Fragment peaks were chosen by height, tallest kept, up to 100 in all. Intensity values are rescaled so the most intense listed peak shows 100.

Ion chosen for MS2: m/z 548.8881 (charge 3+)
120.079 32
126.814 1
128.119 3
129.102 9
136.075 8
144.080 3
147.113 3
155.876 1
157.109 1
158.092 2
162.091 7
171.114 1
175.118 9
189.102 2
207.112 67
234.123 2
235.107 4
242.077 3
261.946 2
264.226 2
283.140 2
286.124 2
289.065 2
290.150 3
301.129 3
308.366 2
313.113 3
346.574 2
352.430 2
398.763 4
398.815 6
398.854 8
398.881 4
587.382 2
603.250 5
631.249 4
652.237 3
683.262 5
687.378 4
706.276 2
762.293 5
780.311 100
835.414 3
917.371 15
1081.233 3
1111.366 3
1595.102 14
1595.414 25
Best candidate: SFGDSAYHPSC(+57.02)TC(+57.02)R
Confidence in the match: 90%
Mods: carbamidomethylation on C11 and carbamidomethylation on C13; Formula: C67H97N21O24S2; Calculated monoisotopic mass: 1643.6457 Da; Share of listed intensity explained: 62%; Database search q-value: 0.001; Protein: Choline dehydrogenase (A0A5K4F0H9); Residues: 525-538; Measured neutral mass: 1643.642 Da; Order taken from the database: S1-F2, G3-Y7, S10-C13
Fragment assignments: 780.311 [y6], 207.112 [a2], 120.079 [F immonium], 917.371 [y7], 175.118 [y1], 136.075 [Y immonium], 683.262 [y5], 235.107 [b2], 301.129 [internal-YH], 158.092 [y1-17], 157.109 [y1-18]

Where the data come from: Sample source (organism): Schistosoma mansoni. Experimental condition: material: esophageal fragment of adult worm; time: adult, 45 days after mouse infection. Proteins were proteolysed with trypsin. The experiment used Q Exactive HF as its mass spectrometer.